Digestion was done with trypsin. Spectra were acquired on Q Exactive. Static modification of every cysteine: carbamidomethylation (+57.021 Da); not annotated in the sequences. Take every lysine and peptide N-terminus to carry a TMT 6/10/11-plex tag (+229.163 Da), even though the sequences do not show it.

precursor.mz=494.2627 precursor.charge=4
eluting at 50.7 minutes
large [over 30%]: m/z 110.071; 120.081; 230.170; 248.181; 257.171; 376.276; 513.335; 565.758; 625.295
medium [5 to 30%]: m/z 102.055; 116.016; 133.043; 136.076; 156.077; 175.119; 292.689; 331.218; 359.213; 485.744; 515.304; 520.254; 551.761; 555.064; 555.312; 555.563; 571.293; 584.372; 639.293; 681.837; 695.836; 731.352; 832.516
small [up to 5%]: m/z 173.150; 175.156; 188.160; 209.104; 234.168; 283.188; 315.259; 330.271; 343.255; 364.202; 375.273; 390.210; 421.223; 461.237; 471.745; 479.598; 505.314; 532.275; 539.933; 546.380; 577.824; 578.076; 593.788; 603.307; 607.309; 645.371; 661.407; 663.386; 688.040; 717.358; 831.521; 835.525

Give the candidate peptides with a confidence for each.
{"EPDRNECFLAHK": "99%"}

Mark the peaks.
102.055: imm. E | 110.071: imm. H | 120.081: imm. F | 133.043: imm. C(cam) | 209.104: AH internal | 230.170: cleaved tag | 257.171: y2 2+ | 292.689: y3 2+ | 331.218: a1 | 359.213: b1 | 364.202: b4 2+ | 376.276: y1 | 421.223: b5 2+ | 485.744: b6 2+ | 513.335: y2 | 565.758: b7 2+ | 571.293: b3 | 584.372: y3 | 639.293: b8 2+ | 695.836: b9 2+ | 731.352: b10 2+

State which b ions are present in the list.
b1, b3, b4, b5, b6, b7, b8, b9 and b10.

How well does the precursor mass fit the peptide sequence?
The calculated value is m/z 494.2621, and the resulting error is +1.1 ppm.